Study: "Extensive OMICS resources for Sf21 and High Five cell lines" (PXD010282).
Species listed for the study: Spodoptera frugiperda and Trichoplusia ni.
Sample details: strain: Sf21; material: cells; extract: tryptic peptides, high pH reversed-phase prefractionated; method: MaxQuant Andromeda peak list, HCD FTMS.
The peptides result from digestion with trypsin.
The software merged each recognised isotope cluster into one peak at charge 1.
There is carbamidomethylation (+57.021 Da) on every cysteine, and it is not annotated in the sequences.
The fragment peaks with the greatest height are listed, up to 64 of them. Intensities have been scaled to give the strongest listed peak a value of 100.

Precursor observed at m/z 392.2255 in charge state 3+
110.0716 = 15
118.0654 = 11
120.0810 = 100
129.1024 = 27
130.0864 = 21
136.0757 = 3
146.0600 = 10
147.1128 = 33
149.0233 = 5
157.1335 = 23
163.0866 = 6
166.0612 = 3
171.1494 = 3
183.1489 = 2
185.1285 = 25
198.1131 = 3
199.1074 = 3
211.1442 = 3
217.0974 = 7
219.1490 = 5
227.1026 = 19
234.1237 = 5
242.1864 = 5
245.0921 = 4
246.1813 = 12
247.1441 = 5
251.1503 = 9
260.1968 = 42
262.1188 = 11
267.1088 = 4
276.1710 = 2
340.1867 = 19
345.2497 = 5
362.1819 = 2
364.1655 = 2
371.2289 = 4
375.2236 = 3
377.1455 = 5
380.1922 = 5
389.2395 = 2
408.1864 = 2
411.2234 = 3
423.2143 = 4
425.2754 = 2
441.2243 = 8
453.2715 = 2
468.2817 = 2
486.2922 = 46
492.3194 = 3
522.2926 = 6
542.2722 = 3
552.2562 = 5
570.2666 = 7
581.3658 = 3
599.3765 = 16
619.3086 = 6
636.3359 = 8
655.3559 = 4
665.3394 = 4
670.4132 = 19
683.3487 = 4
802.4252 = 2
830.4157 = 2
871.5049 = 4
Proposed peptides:
1. W[+3.9949]LHELFVVK | 0.85
2. something unlisted | 0.15
Error: +0.0 ppm; Explained intensity: 44%; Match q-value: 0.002; Protein match: 1-acyl-sn-glycerol-3-phosphate acyltransferase gamma (LOC118262091, A0A2H1X3D1); Position in protein: 277-285; Observed mass: 1173.655 Da
Marked peaks:
m/z 110.0716: Imm-H
m/z 120.0810: Imm-F
m/z 129.1024: y1-H2O
m/z 130.0864: y1-NH3
m/z 147.1128: y1
m/z 163.0866: a1
m/z 246.1813: y2
m/z 276.1710: a2
m/z 345.2497: y3
m/z 362.1819: LHE-H2O internal
m/z 380.1922: LHE internal
m/z 423.2143: b3-H2O
m/z 441.2243: b3
m/z 492.3194: y4
m/z 542.2722: a4
m/z 552.2562: b4-H2O
m/z 570.2666: b4
m/z 655.3559: a5
m/z 665.3394: b5-H2O
m/z 683.3487: b5
m/z 802.4252: a6
m/z 830.4157: b6
m/z 871.5049: y7